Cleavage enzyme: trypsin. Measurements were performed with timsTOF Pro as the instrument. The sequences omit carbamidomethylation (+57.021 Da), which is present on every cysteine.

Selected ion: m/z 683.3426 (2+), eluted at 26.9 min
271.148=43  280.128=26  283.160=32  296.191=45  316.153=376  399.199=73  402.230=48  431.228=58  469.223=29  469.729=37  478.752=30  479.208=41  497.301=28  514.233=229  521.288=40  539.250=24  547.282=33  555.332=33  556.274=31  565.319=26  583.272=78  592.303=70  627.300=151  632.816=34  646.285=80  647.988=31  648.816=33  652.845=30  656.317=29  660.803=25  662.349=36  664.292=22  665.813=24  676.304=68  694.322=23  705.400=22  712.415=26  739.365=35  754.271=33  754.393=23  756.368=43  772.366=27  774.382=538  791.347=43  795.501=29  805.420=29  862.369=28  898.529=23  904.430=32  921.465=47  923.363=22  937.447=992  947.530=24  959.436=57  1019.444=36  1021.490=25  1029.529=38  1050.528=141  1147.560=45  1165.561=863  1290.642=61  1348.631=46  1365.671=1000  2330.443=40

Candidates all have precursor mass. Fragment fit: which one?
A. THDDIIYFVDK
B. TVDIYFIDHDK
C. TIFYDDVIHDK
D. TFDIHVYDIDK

TVDIYFIDHDK, candidate B. Series b and y, matched ions: 1 for A, 13 for B, 2 for C and 1 for D.

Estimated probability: 99%
Peaks accounted for:
b3 316.15
y3 399.20
y7++ 469.22
y4 514.23
int(DIYF) 539.25
y9++ 583.27
b5 592.30
y5 627.30
y10++ 632.82
b6 739.37
y6-H2O 756.37
y6 774.38
y7 937.45
y8 1050.53
y9-H2O 1147.56
y9 1165.56
prec 1365.67